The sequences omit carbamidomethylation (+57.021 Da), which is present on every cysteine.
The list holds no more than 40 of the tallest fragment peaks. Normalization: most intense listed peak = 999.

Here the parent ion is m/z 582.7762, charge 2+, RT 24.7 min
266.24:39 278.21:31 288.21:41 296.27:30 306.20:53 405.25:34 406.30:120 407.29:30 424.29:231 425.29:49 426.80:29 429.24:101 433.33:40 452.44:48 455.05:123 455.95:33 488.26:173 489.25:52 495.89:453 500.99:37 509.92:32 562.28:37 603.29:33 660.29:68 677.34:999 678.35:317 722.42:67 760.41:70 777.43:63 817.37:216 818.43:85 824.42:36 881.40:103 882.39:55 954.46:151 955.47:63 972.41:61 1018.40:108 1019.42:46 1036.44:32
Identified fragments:
488.26,y4
603.29,y5
433.33,b3
562.28,b4
677.34,b5
824.42,b6
881.40,b7
1018.40,b8
266.24,y2-H2O
495.89,y8-H2O++
660.29,b5-NH3
405.25,a3
489.25,y4 M+1
678.35,b5 M+1
882.39,b7 M+1
1019.42,b8 M+1
First choice: RLYEDM(+15.99)GHK, 99%
Chemical formula: C49H77N15O16S
Theoretical neutral mass: 1163.5393 Da
Mass error: -1.3 ppm
Matched intensity: 59%
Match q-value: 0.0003
Protein: Dephospho-CoA kinase (coaE, Q6MIK8)
Position in protein: 100-108
Order taken from the database: R1-Y3

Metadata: Recorded for this sample: organism: Bdellovibrio bacteriovorus; material: cells; extract: sucrose gradient top fraction (soluble cytosolic proteins); method: LTQ Orbitrap Velos, CID, 120 min stepped gradient. The protease here was trypsin. Fragmentation was carried out by CID. Low-resolution MS/MS; allow 0.5 m/z on fragment masses.